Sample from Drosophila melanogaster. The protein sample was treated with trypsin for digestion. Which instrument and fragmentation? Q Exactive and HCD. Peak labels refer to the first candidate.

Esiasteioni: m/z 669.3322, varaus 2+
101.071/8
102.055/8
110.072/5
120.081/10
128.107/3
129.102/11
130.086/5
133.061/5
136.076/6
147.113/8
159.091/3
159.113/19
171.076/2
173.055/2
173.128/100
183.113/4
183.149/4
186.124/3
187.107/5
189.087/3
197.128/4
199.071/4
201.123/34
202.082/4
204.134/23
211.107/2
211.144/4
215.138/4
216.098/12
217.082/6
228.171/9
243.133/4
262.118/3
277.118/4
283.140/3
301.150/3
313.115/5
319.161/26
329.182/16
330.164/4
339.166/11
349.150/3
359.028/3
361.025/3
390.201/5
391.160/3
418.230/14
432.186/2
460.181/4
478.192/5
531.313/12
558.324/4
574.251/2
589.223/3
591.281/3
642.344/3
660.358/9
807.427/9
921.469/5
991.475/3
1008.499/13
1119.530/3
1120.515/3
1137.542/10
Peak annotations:
| m/z | ion |
|---|---|
| 147.113 | y1 +K |
| 204.134 | y2 +G |
| 319.161 | y3 +D |
| 418.230 | y4 +V |
| 531.313 | y5 +L |
| 660.358 | y6 +E |
| 807.427 | y7 +F |
| 921.469 | y8 +N |
| 1008.499 | y9 +S |
| 1137.542 | y10 +E |
| 201.123 | b2 +SL |
| 330.164 | b3 +E |
| 129.102 | y1-H2O |
| 130.086 | y1-NH3 |
| 186.124 | y2-H2O |
| 187.107 | y2-NH3 |
| 301.150 | y3-H2O |
| 642.344 | y6-H2O |
| 991.475 | y9-NH3 |
| 1119.530 | y10-H2O |
| 1120.515 | y10-NH3 |
| 183.113 | b2-H2O |
| 173.128 | a2 |
| 173.055 | internal DG |
| 189.087 | internal ES-CO |
| 199.071 | internal ES-H2O |
| 202.082 | internal SN |
| 215.138 | internal LE-CO |
| 217.082 | internal ES |
| 243.133 | internal LE |
| 262.118 | internal NF |
| 277.118 | internal FE |
| 349.150 | internal SNF |
| 390.201 | internal FEL |
| 391.160 | internal NFE |
| 478.192 | internal ESNF |
| 102.055 | imm. E |
| 120.081 | imm. F |
Peptide call: SLESNFELVDGK
Estimated confidence: 0.99
Modifications: none | Theoretical neutral mass: 1336.6511 Da | Mass error: -0.9 ppm | Share of listed intensity explained: 72% | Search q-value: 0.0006 | From protein: Nuclear RNA export factor 2 (nxf2, Q9VV73) | Organism: Drosophila melanogaster | Neutral mass: 1336.650 Da | Order not fixed by the main ion series: S1-L2